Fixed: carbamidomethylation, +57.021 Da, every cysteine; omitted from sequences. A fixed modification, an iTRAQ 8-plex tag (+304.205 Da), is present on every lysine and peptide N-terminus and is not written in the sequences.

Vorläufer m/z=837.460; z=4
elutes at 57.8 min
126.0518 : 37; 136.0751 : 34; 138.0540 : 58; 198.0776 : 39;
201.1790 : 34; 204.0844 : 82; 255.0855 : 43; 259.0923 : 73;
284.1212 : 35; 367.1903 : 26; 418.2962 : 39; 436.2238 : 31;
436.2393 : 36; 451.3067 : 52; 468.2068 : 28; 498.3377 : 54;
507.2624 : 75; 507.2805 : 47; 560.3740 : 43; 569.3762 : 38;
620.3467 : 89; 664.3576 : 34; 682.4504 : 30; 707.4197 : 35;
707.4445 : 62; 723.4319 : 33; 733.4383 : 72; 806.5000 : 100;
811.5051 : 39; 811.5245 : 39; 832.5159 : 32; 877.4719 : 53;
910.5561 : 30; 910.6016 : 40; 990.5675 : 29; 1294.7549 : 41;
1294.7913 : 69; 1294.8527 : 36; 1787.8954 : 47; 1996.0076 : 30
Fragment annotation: y4 498.3377, y5 +A 569.3762, y6 +I 682.4504, y7 +E 811.5051, y8 +V 910.5561, y12 1294.7549, b6 877.4719, b7 +L 990.5675
Rank 1: TQTAGNLGESIFDSEVVPSSLVEIAPILR
Match confidence: 90%
Modifications: only the fixed ones
Bond coverage: 8 of 28
Taxon: Arachis hypogaea
Precursor neutral mass: 3345.811 Da
Order not fixed by the main ion series: T1-N6, G8-V17, P18-L21, P26-R29

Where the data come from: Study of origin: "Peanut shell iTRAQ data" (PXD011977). The sample analysed here came from Arachis hypogaea. Conditions of this sample: run type: fraction series; material: shell; extract: high-pH reversed-phase peptide fraction; itraq channels: mixed treatment conditions. Digestion protease: trypsin. Instrument used: TripleTOF 5600.